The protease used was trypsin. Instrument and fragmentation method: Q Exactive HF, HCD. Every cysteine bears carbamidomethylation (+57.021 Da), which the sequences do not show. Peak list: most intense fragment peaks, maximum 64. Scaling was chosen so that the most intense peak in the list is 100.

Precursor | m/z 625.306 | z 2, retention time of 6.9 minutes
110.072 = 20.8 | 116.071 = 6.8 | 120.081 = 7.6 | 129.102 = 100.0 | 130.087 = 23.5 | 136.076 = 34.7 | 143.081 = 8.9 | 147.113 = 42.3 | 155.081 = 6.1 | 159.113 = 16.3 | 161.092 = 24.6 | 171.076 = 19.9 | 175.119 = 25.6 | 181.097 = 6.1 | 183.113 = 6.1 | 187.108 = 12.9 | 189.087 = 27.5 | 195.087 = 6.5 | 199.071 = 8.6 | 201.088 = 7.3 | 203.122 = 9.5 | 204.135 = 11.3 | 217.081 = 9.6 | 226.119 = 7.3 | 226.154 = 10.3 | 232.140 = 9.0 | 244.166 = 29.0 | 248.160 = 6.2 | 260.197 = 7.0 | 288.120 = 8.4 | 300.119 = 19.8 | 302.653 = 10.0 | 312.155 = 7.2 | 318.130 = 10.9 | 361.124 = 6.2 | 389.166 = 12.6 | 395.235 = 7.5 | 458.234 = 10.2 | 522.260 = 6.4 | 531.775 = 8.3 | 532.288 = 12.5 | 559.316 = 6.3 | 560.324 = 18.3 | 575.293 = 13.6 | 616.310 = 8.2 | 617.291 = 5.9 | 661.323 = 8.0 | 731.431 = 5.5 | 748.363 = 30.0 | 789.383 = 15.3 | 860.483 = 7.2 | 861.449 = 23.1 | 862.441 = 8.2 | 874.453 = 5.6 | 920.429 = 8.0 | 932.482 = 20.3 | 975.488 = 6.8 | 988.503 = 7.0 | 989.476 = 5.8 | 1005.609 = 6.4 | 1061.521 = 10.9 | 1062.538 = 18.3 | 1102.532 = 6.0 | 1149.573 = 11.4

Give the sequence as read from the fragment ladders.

Charge 2+ and m/z 625.306 put the neutral mass of the precursor at 1248.597 Da.

From the C-terminus, the y series, with water plus one proton (19.018) as its origin:
y1 147.113: +128.095 = K
y2 248.160: +101.047 = T
y4 532.288: +284.128 = possibly F + H
y5 661.323: +129.035 = E
y6 748.363: +87.040 = S
y7 861.449: +113.086 = L/I
y8 932.482: +71.033 = A
y9 1061.521: +129.039 = E
Remaining mass between the last y ion and MH+: 188.08 = possibly S + T

b series, reading in from the N-terminus, initial value a proton (1.007):
b2 189.087: +188.080 = possibly G + M, or S + T
b3 318.130: +129.043 = E
b4 389.166: +71.036 = A

The steps fix <gap 188.080>EALSE<gap 284.128>TK, where a mass stands for residues that they leave open. I and L are not distinguished.

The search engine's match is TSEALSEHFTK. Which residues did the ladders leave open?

188.080: TS, 188.080 by calculation
284.128: HF, 284.127 by calculation
Total: 1248.599 Da calculated, 1248.597 Da from the precursor.

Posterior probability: 99%
Matched peaks:
y1-H2O 129.102
y1 147.113
y6 748.363
b2 189.087
a2 161.092
y1-NH3 130.087
y7 861.449
imm H 110.072
y8 932.482
b2-H2O 171.076
b3-H2O 300.119
b4 389.166
y4 532.288
y9 1061.521
b3 318.130
y8-NH3^2 458.234
int. SEA 288.120
y5 661.323
imm F 120.081
y9-H2O^2 522.260
y2 248.160
Likely also present: VSSDESDRLLK/2 at m/z 624.82, with b2 187.108, y2 260.197, y7 860.483, y9 1062.538, b10 1102.532, y10 1149.573